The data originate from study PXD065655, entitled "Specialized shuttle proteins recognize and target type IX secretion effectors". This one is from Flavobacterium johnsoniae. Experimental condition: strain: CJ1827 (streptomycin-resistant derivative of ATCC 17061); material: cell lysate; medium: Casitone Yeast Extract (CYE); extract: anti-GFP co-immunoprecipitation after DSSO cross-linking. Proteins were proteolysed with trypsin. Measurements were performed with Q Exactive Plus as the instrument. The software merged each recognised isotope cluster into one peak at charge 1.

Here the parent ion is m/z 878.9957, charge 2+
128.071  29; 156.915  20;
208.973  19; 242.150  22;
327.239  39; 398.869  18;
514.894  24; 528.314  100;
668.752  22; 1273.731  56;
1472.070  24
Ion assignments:
528.314: y5+
1273.731: y12+
242.150: b3+
Putative IDs:
  ALGLEPGTITYIPNLGK	weak